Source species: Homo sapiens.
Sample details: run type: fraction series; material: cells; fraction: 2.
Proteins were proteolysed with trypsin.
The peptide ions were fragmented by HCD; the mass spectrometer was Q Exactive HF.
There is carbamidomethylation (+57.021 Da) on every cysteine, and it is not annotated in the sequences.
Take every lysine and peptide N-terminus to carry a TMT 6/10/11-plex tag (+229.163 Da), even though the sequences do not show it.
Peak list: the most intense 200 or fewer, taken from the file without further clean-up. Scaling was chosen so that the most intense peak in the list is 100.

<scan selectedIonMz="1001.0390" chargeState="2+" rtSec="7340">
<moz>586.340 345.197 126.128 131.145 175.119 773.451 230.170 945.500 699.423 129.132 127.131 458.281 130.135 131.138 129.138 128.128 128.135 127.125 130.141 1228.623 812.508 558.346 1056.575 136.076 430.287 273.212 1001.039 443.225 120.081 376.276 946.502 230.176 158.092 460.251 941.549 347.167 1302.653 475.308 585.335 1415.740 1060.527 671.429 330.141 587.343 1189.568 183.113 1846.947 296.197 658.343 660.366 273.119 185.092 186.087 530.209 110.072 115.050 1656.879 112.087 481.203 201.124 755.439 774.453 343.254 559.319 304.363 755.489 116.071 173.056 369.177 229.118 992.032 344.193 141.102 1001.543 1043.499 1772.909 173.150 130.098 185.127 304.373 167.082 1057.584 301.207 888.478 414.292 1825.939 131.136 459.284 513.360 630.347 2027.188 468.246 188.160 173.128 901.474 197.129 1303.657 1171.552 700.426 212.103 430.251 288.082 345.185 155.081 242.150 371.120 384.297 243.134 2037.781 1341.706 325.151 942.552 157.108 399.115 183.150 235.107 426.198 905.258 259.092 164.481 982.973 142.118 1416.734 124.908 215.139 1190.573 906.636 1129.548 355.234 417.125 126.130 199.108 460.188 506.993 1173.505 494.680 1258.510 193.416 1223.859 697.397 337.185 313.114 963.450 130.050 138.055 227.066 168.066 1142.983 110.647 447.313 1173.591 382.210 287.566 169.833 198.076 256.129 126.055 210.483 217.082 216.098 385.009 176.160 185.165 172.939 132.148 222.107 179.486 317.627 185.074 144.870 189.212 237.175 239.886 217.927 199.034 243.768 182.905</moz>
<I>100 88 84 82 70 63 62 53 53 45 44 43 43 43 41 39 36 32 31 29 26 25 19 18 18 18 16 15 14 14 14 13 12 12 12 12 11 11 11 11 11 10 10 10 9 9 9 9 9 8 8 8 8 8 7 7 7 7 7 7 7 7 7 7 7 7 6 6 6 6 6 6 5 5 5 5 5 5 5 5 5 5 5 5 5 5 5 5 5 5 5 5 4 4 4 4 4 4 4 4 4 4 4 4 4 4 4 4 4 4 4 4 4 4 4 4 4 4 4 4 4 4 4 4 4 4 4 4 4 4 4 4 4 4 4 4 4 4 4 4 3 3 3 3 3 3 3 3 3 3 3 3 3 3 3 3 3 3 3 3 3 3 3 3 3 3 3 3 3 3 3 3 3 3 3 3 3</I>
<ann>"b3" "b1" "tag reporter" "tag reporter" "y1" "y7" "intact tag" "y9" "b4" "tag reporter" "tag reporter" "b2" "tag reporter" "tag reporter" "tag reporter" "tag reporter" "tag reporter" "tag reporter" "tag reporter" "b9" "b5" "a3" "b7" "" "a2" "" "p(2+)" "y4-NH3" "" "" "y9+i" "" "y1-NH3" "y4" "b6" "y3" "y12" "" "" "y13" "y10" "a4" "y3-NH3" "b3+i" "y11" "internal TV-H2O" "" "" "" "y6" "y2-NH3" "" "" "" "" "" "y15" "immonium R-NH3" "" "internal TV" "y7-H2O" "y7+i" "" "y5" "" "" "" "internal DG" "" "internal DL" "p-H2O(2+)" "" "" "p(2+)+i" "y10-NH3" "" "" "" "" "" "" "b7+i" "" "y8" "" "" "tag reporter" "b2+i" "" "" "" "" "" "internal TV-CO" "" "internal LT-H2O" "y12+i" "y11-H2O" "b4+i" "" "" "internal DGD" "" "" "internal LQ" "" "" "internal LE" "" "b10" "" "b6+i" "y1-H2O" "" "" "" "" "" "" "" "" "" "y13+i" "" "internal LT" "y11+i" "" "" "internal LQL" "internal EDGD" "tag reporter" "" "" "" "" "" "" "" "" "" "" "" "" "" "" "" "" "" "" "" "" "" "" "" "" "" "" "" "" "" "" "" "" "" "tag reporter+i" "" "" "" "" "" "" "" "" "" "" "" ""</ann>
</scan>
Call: DLQLLEDGDLTVIGDR
ID confidence: very high, 99%
Precursor error: +0.3 ppm; Bond coverage: 14 of 15; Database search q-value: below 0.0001; Protein match: ATP-binding cassette sub-family C member 4 (ABCC4, O15439); Measured neutral mass: 2000.063 Da